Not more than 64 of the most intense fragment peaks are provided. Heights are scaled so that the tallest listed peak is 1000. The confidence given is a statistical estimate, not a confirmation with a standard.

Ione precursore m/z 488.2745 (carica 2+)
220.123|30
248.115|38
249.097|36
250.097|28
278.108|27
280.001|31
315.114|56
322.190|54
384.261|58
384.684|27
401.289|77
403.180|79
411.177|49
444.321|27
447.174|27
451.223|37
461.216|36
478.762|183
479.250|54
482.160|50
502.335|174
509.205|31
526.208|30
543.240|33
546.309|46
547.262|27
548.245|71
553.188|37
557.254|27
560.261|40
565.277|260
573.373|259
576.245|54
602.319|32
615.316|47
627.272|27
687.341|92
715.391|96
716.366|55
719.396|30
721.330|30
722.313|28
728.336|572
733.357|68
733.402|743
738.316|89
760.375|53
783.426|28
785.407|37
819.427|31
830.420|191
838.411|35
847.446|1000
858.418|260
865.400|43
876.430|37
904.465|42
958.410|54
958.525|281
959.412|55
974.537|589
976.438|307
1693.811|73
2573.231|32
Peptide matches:
1) KNC[Carbamidomethyl]ATLIR (99%)
Precursor mass error: +1.3 ppm
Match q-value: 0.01
Annotation:
y3 +LIR	401.289
y4 +T	502.335
y5 +A	573.373
y6 +C[Carbamidomethyl]	733.402
y7 +N	847.446
b3 +KNC[Carbamidomethyl]	403.180
y3-NH3	384.261
y6-H2O	715.391
y7-NH3	830.420
b5-H2O	557.254
b7-H2O	783.426

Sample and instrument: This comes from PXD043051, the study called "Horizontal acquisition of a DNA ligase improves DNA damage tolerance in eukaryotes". Source organism: Adineta vaga. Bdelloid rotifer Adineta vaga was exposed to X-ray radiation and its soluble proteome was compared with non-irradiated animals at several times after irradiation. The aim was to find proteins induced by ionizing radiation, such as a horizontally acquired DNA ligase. The digesting enzyme was trypsin. The spectra were recorded on timsTOF Pro.